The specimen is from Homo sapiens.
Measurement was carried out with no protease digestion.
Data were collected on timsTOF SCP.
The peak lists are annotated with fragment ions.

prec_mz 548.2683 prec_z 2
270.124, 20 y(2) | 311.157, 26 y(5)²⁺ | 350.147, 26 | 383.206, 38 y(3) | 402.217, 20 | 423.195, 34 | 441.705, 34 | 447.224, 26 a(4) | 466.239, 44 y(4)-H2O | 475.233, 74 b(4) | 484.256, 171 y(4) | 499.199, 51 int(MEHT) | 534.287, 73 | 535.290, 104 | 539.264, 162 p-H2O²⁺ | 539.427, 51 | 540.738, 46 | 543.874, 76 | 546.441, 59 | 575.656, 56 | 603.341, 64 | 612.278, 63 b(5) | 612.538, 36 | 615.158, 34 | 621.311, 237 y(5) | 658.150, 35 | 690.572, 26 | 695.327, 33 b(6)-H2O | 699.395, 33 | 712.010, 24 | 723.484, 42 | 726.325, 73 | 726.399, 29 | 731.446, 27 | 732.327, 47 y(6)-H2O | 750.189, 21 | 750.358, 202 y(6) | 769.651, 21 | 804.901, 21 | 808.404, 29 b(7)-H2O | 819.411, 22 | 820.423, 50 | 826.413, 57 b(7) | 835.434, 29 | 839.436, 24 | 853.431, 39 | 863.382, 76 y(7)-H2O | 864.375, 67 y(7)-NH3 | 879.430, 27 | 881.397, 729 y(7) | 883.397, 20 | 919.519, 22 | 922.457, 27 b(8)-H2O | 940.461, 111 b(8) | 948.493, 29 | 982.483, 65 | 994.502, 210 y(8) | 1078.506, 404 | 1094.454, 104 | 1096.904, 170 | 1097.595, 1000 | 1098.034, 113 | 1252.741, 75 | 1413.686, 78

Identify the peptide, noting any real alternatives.
TIMEHTLNH (0.99)

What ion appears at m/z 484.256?
You are looking at y(4) at m/z 484.256, which corresponds to the last 4 residues (TLNH), charge 1+.